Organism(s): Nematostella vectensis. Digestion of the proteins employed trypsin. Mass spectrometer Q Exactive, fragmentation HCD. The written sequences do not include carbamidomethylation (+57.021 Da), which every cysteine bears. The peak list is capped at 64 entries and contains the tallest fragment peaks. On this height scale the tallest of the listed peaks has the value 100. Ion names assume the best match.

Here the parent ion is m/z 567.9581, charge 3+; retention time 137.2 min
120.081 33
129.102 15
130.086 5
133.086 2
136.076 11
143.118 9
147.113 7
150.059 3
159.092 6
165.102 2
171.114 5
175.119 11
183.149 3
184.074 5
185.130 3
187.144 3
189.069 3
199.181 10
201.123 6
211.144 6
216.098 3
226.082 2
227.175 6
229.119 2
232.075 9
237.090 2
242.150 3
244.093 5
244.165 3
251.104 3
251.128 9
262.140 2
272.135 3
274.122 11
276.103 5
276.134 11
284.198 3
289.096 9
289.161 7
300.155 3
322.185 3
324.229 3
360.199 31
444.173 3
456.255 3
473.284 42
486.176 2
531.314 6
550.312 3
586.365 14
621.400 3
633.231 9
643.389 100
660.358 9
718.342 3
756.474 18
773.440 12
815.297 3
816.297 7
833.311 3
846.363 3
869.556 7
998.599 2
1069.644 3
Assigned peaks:
* 143.118 = internal-IG-CO
* 171.114 = internal-IG
* 175.119 = y1
* 185.130 = internal-LA
* 189.069 = internal-MG
* 199.181 = internal-LI-CO
* 216.098 = internal-TN
* 226.082 = internal-NE-H2O
* 227.175 = internal-LI
* 232.075 = b2
* 244.093 = internal-NE
* 272.135 = y2-NH3
* 284.198 = internal-LIG
* 289.096 = b3
* 289.161 = y2
* 360.199 = y3
* 444.173 = internal-NEAE
* 456.255 = y4-NH3
* 473.284 = y4
* 486.176 = b5-H2O
* 586.365 = y5
* 633.231 = b6
* 643.389 = y6
* 756.474 = y7
* 815.297 = b8-H2O
* 833.311 = b8
* 869.556 = y8
* 998.599 = y9
* 1069.644 = y10
What it could be:
- [Carbamyl]-GMGTNEAELIGILANR | 85%
Mass error: +0.5 ppm; Intensity explained: 61%; Bonds covered: 12 of 15; From protein: Annexin (NEMVEDRAFT_v1g195888, A7T6G0); Precursor neutral mass: 1700.852 Da